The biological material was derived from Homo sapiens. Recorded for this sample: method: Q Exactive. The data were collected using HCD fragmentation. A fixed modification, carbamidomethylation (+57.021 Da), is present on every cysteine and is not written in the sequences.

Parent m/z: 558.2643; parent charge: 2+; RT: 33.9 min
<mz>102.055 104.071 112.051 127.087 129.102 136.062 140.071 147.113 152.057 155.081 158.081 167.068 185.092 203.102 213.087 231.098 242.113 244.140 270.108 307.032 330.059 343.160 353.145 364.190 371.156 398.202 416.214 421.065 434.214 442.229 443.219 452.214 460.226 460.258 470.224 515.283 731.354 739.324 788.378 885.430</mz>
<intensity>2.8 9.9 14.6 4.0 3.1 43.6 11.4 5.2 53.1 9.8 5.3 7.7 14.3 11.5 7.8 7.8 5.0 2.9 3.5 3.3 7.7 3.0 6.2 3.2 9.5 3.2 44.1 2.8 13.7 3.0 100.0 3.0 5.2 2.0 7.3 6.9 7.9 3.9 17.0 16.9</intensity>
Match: ETPGSEVPGDK
Certainty: 99%
Modified residues: none | Elemental formula: C46H74N12O20 | Calculated mass: 1114.5142 Da | Precursor error: -0.2 ppm | Share of listed intensity explained: 59% | From protein: Heterogeneous nuclear ribonucleoprotein U-like protein 2 (HNRNPUL2, Q1KMD3) | Protein positions: 164-174 | Protein's organism: Homo sapiens
Fragment annotation: 443.219 y9^2+, 416.214 y4, 788.378 y8, 885.430 y9, 434.214 y9-H2O^2+, 203.102 a2, 155.081 PG internal, 371.156 PGSE internal, 731.354 y7, 213.087 b2-H2O, 231.098 b2, 470.224 PGSEV internal, 515.283 y5, 147.113 y1, 242.113 PGS internal, 127.087 PG-CO internal, 270.108 PGD internal, 398.202 y4-H2O, 129.102 y1-H2O, 343.160 TPGS internal, 102.055 a1